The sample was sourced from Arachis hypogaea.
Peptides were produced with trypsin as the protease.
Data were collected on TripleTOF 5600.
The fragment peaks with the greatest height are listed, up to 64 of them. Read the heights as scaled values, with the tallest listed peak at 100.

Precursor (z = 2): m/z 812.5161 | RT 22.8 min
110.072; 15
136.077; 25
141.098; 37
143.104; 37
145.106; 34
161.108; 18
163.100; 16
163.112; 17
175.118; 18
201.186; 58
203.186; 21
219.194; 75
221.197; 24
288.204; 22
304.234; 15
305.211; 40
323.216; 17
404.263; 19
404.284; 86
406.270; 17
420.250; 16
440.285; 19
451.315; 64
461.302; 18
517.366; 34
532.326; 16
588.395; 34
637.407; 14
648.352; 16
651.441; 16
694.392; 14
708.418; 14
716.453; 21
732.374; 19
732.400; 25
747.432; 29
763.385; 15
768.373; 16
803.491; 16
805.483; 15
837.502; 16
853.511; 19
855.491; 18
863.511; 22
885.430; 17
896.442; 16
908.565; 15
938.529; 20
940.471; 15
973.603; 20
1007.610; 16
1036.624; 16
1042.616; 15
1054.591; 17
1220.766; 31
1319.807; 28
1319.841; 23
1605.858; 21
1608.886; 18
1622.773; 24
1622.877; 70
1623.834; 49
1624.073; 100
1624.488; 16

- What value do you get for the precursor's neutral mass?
  M = (m/z − 1.00728) × 2 = 1623.018 Da.

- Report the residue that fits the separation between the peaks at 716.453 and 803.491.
  The difference is 87.038, which corresponds to serine (S), residue mass 87.032.

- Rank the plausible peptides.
  [iTRAQ8plex]-VLAQSGLSLK[iTRAQ8plex] (prob. 0.99)

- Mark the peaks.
  - y1, 451.315
- y3, 651.441
- y6, 908.565
- y7, 1036.624
- y9, 1220.766
- b1, 404.284
- b2, 517.366
- b3, 588.395
- b4, 716.453
- b5, 803.491
- b7, 973.603
- b8-H2O, 1042.616
- cleaved tag, 305.211